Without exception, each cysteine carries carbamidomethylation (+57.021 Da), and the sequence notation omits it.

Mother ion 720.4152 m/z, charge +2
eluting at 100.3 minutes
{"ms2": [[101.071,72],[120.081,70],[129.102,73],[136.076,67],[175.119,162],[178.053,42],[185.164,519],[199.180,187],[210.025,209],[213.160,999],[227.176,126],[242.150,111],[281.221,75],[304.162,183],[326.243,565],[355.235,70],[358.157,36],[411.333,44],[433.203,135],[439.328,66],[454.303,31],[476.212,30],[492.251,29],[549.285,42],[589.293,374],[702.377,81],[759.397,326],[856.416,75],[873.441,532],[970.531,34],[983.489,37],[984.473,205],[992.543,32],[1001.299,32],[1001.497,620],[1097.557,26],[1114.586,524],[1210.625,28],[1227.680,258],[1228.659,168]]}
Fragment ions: 175.119 y1 +R, 304.162 y2 +E, 433.203 y3 +E, 589.293 y5 +GV, 702.377 y6 +L, 759.397 y7 +G, 873.441 y8 +N, 1001.497 y9 +Q, 1114.586 y10 +L, 213.160 b2 +VL, 326.243 b3 +L, 439.328 b4 +L, 856.416 y8-NH3, 983.489 y9-H2O, 984.473 y9-NH3, 492.251 y9-H2O^2+, 1097.557 y10-NH3, 549.285 y10-NH3^2+, 185.164 a2, 411.333 a4, 199.180 internal-LL-CO, 227.176 internal-LL, 242.150 internal-LQ, 355.235 internal-LLQ, 101.071 imm. Q
Candidate sequences:
1) VLLLQNGLGVEER	firm, 99%
Modified residues: none
Mass error: +1.0 ppm
Matched intensity: 84%
Bonds covered: 10 of 12
Taxon: Pseudomonas aeruginosa
Precursor neutral mass: 1438.816 Da
Residues whose order the peaks leave open: V1-L2, G9-V10

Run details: In terms of species, the sample is from Pseudomonas aeruginosa PAO1. Recorded for this sample: strain: PAO1; material: cell lysate; medium: iron-starvation medium. For digestion, trypsin was used. Which instrument? Q Exactive.